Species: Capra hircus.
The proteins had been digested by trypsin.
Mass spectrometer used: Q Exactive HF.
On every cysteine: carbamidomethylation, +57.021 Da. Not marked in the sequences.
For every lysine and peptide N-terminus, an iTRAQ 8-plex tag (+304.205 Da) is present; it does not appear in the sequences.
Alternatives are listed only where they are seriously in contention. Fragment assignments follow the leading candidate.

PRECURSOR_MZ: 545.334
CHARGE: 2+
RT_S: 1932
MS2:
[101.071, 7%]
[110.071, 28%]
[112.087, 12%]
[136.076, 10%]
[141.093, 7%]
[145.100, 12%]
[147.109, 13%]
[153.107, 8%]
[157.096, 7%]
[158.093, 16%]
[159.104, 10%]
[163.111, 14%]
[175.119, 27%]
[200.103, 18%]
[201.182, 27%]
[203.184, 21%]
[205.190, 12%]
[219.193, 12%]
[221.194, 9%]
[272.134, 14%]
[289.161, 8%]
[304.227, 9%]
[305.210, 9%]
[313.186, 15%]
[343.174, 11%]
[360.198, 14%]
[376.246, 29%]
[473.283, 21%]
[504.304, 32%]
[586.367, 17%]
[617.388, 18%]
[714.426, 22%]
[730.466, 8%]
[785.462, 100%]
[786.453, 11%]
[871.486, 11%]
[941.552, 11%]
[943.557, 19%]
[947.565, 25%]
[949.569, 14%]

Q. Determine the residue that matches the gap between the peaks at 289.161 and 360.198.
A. The observed gap, 71.037, agrees with the residue mass of alanine (A), 71.037.

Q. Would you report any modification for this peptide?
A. Nope.

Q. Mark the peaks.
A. {"175.119": "y1+", "289.161": "y3+", "360.198": "y4+", "473.283": "y5+", "586.367": "y6+", "714.426": "y7+", "376.246": "b1+", "504.304": "b2+", "617.388": "b3+", "730.466": "b4+", "158.093": "y1-NH3+", "272.134": "y3-NH3+", "343.174": "y4-NH3+", "101.071": "Q immonium", "112.087": "R-NH3 immonium", "305.210": "intact tag"}

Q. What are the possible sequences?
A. AQILAGGR
Est. probability: 0.99

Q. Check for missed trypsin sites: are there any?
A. Zero missed sites.

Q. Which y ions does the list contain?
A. y1, y3, y4, y5, y6 and y7.